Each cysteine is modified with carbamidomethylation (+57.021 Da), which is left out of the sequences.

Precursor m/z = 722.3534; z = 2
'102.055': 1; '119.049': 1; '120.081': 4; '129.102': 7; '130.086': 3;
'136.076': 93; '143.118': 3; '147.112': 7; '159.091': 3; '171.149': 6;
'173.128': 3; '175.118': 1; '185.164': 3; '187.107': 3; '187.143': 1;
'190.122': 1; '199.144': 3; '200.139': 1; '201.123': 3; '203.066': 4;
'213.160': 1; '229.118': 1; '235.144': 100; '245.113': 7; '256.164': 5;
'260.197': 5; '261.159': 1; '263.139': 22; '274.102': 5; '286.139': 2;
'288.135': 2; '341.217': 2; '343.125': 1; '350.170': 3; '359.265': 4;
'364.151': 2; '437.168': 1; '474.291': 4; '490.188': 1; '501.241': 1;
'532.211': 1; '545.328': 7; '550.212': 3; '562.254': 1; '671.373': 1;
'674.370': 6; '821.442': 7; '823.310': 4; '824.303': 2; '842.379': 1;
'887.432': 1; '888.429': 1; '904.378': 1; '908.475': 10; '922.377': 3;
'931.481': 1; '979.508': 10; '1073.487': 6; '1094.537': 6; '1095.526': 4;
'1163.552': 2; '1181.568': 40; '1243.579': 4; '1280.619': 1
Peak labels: 147.112: y1; 260.197: y2; 359.265: y3; 474.291: y4; 545.328: y5; 674.370: y6; 821.442: y7; 908.475: y8; 979.508: y9; 1094.537: y10; 1181.568: y11; 263.139: b2; 350.170: b3; 129.102: y1-H2O; 130.086: y1-NH3; 1163.552: y11-H2O; 235.144: a2; 185.164: internal VL-CO; 187.107: internal VS; 203.066: internal SD; 213.160: internal VL; 274.102: internal SDA; 286.139: internal ADV; 364.151: internal SFE; 102.055: imm E; 120.081: imm F; 136.076: imm Y
Hits:
1. YVSDASFEADVLK (0.99)
Modified residues: none
Chemical formula: C65H98N14O23
Calculated mass: 1442.6929 Da
Precursor error: -0.5 ppm
Backbone bonds with an ion: 11 of 12
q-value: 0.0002
Observed mass: 1442.692 Da
Residues the ladder does not order: Y1-V2

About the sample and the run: enzyme=trypsin. MS instrument: Q Exactive HF | fragmentation: HCD.